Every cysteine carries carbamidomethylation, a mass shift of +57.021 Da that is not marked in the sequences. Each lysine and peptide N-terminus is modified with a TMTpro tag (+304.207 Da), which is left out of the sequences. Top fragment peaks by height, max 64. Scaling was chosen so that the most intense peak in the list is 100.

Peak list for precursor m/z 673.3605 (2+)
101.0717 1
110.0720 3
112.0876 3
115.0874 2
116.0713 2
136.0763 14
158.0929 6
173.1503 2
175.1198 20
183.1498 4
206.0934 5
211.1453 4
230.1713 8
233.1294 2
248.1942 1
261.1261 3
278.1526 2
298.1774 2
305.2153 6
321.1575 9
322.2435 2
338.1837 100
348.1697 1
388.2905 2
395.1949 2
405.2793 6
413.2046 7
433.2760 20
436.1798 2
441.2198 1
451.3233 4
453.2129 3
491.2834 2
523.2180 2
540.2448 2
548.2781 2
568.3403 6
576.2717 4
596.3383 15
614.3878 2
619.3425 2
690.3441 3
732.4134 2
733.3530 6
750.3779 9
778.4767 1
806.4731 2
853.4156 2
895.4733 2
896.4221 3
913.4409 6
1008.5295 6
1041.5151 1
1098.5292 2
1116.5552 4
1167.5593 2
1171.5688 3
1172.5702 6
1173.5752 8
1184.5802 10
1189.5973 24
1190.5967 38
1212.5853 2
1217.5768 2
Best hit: QYPLSDYR
Match confidence: near certain
Modified residues: only the fixed ones
Chemical formula: C55[13C]7H93N13[15N]2O18
Calculated mass: 1344.6999 Da
Precursor error: +4.9 ppm
Cleavages seen: 6 of 7
Ion assignments:
- 101.0717: Imm-Q
- 112.0876: Imm-R-NH3
- 136.0763: Imm-Y
- 158.0929: y1-NH3
- 175.1198: y1
- 183.1498: PL-CO internal
- 211.1453: PL internal
- 233.1294: YP-CO internal
- 261.1261: YP internal
- 298.1774: PLS internal
- 305.2153: tag ion
- 321.1575: y2-NH3
- 338.1837: y2
- 405.2793: a1
- 413.2046: PLSD internal
- 433.2760: b1
- 436.1798: y3-NH3
- 453.2129: y3
- 523.2180: y4-NH3
- 540.2448: y4
- 568.3403: a2
- 576.2717: PLSDY internal
- 596.3383: b2
- 733.3530: y6-NH3
- 750.3779: y6
- 778.4767: a4
- 806.4731: b4
- 896.4221: y7-NH3
- 913.4409: y7
- 1008.5295: b6

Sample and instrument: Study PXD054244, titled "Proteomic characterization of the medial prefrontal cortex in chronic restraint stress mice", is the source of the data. Taxonomy: Mus musculus. Sample details: material: medial prefrontal cortex. Protein digestion was performed with trypsin. MS used: Orbitrap Fusion Lumos.